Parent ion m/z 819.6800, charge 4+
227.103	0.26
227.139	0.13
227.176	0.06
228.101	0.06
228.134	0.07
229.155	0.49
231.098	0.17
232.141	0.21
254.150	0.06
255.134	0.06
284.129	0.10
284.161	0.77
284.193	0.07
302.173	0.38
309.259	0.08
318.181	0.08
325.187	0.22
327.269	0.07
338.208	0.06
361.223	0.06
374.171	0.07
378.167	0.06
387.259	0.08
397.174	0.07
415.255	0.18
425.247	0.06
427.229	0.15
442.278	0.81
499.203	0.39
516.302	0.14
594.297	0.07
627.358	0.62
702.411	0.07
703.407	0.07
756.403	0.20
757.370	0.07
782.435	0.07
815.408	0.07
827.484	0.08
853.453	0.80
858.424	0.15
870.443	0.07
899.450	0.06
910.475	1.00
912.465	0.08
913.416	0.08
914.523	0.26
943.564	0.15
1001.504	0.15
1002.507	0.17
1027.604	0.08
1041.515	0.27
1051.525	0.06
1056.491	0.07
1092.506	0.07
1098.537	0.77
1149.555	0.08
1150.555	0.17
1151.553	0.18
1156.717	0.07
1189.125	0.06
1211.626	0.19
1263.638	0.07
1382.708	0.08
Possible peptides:
- STLITDGSTPINLFNTAFGLLGMGPEGQPLGR at M+1 (0.85)
- something else (0.15)
Molecular formula: C145H232N38O46S
Bonds covered: 12 of 31
Matched peaks: 227.103 [int. PE], 227.176 [int. LI], 228.134 [int. IN], 232.141 [y2], 284.161 [b3-H2O], 302.173 [b3], 318.181 [int. FGL], 325.187 [int. PIN], 387.259 [a4], 415.255 [b4], 425.247 [y4-NH3], 427.229 [y8++], 442.278 [y4], 516.302 [b5], 627.358 [y6], 756.403 [y7], 757.370 [b8-H2O], 853.453 [y8], 858.424 [b9-H2O], 899.450 [y18-NH3++], 910.475 [y9], 1041.515 [y10], 1098.537 [y11], 1211.626 [y12]

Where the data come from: Taxonomy: Homo sapiens. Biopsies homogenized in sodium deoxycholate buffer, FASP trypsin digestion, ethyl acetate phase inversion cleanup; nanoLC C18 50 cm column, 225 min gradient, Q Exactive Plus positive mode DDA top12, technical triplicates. Recorded for this sample: material: colon mucosa biopsy (sigmoid); clinical group: healthy control; method: nanoLC C18, Q Exactive Plus, positive DDA, label-free. Digested with trypsin. The experiment used HCD for fragmentation.